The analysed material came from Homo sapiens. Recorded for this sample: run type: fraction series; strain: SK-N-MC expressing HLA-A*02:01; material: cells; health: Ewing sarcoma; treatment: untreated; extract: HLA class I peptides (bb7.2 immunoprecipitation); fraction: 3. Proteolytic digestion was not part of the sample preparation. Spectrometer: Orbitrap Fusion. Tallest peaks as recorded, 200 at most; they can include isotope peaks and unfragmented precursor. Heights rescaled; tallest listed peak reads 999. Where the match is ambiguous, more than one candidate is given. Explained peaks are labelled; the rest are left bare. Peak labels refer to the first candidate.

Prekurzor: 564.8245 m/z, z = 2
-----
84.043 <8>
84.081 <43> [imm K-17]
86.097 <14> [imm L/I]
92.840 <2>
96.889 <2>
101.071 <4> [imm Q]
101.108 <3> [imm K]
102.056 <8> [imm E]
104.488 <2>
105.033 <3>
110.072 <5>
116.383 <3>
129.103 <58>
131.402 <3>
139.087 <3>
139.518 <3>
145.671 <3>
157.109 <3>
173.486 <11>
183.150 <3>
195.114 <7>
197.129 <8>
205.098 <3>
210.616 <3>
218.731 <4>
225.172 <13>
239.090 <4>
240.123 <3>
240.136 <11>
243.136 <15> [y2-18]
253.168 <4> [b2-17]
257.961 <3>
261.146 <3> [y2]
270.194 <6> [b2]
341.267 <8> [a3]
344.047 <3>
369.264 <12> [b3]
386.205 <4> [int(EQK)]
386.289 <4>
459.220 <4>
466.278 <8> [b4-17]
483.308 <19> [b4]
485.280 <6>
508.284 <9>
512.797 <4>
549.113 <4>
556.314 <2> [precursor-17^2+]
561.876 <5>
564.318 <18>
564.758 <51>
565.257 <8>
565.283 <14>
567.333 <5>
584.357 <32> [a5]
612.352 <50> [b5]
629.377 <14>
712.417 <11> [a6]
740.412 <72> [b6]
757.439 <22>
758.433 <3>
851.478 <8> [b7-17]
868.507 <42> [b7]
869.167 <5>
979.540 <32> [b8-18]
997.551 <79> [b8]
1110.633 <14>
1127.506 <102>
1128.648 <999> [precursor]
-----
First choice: RLVNEQKEL
Confidence: 0.99
Mods: none; Formula: C48H85N15O16; Mass error: +4.1 ppm; Cleavages seen: 7 of 8; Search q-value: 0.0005; Protein: RB1-inducible coiled-coil protein 1 (RB1CC1, Q8TDY2); Organism: Homo sapiens; Neutral mass: 1127.634 Da; Order not shown by the fragments: R1-L2